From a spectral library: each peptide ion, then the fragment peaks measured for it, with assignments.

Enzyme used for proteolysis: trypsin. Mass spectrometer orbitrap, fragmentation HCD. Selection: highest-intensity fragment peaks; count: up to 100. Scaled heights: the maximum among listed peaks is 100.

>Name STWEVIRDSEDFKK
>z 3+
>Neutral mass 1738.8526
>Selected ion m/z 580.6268
#peak_mz	relative abundance	assignment
101.072	2
101.108	2	Imm-K
102.055	3	Imm-E
104.938	2
105.066	2
110.072	4
116.071	46
120.081	25	Imm-F
125.614	2
129.068	3
129.103	100	y1-H2O
130.066	10
130.087	16	y1-NH3
132.082	8
136.076	8
143.082	23
147.114	25	y1
159.093	75	Imm-W
161.093	38	a2
170.061	17
171.077	4	b2-H2O
173.130	4
175.120	3
183.113	1
185.166	3
187.088	5
189.088	20	b2
201.125	7
216.102	6
225.104	2
229.119	2
235.108	2
257.199	3	y2-H2O
260.141	8
264.603	2
270.127	3
275.210	15	y2
276.173	8
288.136	8
288.205	2
294.182	2
299.104	3
316.131	9
357.159	2	b3-H2O
403.676	2
415.201	2	internal-WEV
422.279	12	y3
512.260	4
537.308	2	y4
557.248	2
563.284	3
569.304	4	y9^2
576.291	2
603.245	2
610.324	2	y10-NH3^2
618.837	11	y10^2
674.354	5	y11-H2O^2
678.309	4
683.358	27	y11^2
712.360	1
712.848	2
716.322	4
753.383	2	y6
767.886	3	y12-NH3^2
768.393	4	y12-NH3^2 M+1
776.398	16	y12^2
776.899	18	y12^2 M+1
777.915	2
799.418	2
815.395	10
826.927	2	y13^2
829.403	1
848.416	12
926.424	2
944.438	24
946.410	3
946.569	2
961.508	2
962.475	3
963.462	2
987.503	1	b8
991.495	3
992.484	2
1015.492	3
1048.531	2
1058.533	2
1090.570	4
1091.506	10
1093.526	2
1108.537	2
1113.491	3
1130.519	30
1219.607	7
1231.570	2
1236.677	2	y10
1249.592	3
1260.556	2
1277.589	8
1294.623	2
1405.682	4
Certainty: 99%